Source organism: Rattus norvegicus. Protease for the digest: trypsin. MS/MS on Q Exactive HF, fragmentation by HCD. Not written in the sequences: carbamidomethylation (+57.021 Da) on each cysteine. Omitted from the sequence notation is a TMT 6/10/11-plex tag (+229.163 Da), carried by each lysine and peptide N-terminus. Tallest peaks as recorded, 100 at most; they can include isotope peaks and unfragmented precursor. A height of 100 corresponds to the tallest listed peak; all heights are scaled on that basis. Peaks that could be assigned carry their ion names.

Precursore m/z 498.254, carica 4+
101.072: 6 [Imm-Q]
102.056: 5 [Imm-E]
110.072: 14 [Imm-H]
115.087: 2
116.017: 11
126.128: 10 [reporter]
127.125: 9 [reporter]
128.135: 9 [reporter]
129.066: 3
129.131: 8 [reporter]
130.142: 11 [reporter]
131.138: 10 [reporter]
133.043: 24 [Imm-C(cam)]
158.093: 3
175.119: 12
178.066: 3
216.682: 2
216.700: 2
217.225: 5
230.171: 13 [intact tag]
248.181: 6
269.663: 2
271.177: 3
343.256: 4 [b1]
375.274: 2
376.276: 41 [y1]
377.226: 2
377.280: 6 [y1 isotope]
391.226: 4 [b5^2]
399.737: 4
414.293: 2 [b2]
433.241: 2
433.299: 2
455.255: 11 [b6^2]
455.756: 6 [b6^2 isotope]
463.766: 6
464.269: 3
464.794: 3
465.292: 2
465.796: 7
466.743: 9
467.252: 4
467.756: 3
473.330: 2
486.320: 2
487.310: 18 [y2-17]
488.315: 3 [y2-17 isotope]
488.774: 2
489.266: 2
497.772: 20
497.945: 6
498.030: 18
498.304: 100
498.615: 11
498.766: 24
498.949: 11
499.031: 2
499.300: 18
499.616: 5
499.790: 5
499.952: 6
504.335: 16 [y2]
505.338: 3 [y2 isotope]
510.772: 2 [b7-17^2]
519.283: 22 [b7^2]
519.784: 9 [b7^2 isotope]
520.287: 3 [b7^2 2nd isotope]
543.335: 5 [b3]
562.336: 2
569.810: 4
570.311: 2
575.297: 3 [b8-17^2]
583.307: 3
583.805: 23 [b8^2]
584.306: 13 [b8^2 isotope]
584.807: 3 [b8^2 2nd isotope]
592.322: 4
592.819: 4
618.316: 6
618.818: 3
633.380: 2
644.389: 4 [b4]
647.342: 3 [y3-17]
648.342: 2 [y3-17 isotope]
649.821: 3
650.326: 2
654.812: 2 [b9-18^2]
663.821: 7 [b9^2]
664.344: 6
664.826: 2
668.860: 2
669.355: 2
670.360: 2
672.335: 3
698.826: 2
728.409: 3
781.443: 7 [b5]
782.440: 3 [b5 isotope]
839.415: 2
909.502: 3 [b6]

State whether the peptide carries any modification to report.
No modification to report.

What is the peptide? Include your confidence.
LAETHQQECCQK
Probability: 99%

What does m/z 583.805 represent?
m/z 583.805 = b8^2; the first 8 residues (LAETHQQE), charge 2+.